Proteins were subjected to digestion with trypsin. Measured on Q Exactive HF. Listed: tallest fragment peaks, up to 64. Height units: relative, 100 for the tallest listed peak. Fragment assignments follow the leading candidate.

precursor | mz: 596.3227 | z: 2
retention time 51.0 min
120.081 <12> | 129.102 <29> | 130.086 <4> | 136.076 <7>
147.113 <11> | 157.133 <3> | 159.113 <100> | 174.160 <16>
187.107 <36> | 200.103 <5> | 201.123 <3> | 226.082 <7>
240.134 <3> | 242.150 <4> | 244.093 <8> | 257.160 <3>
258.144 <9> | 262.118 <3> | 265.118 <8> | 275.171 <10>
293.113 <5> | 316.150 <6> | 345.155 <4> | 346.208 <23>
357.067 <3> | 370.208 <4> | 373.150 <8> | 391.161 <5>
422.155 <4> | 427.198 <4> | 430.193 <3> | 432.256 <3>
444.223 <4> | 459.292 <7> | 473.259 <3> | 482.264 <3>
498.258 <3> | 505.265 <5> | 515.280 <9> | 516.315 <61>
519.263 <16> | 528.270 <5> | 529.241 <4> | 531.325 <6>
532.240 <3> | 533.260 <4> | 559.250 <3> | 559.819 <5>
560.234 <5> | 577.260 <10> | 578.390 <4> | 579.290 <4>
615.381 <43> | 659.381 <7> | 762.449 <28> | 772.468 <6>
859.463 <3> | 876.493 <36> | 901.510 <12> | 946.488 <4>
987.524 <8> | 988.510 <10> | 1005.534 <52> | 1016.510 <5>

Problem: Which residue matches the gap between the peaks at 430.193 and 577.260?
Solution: The gap comes to 147.067. The residue that fits is phenylalanine (F), residue mass 147.068.

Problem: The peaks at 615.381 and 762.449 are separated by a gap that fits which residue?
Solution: Gap: 147.068 | Match: phenylalanine (F) | Residue mass: 147.068

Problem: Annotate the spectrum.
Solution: y1 (147.113) | y2 (275.171) | y3 (346.208) | y4 (459.292) | y5 (516.315) | y6 (615.381) | y7 (762.449) | y8 (876.493) | y9 (1005.534) | b2 (187.107) | b3 (316.150) | b4 (430.193) | b5 (577.260) | y1-H2O (129.102) | y1-NH3 (130.086) | y2-H2O (257.160) | y2-NH3 (258.144) | y8-NH3 (859.463) | y9-H2O (987.524) | y9-NH3 (988.510) | b5-H2O (559.250) | b5-NH3 (560.234) | a2 (159.113) | internal AQ (200.103) | internal EN-H2O (226.082) | internal GLA (242.150) | internal EN (244.093) | internal NF (262.118) | internal GLAQ (370.208) | internal ENF-H2O (373.150) | internal ENF (391.161) | immonium F (120.081)

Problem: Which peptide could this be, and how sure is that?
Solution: SVENFVGLAQK, confident
Another precursor seems to contribute: YEELQVTVGR/2 at m/z 597.31, with b2 (293.113) | b3 (422.155) | y4 (432.256) | y5 (531.325) | y6 (659.381) | y7 (772.468) | y8 (901.510)